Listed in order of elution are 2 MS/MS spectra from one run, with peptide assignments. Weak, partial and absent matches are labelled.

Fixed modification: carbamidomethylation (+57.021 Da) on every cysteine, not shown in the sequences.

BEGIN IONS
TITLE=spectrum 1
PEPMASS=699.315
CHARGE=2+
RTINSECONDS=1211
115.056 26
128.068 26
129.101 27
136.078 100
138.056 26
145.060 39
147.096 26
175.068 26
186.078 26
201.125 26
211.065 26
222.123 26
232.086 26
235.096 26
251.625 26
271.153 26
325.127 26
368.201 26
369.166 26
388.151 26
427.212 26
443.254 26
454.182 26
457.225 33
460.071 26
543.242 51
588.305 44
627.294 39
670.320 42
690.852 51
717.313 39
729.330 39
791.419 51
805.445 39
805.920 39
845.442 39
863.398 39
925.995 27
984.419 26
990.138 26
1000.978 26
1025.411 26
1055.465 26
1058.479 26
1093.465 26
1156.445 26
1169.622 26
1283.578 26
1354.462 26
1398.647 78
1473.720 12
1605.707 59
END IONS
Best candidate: no confident match

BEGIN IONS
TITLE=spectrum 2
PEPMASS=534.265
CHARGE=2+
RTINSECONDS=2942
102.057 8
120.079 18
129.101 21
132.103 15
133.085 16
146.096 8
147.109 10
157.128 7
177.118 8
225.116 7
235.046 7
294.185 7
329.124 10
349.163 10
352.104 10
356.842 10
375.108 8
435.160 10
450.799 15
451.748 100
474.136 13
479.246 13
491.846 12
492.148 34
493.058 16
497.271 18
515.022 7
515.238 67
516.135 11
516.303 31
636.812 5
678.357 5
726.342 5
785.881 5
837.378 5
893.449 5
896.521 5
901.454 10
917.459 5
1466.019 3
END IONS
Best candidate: no peptide assigned

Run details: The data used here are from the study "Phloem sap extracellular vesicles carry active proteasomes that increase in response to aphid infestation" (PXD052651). The sample is from Cucumis melo var. momordica. Phloem sap EVs purified, processed by automated SP3 on carboxylate magnetic beads, trypsin digested; nanoLC C18 60 min gradient on TripleTOF 6600plus, data-dependent acquisition. Cleaved with trypsin. The instrument used was TripleTOF 5600.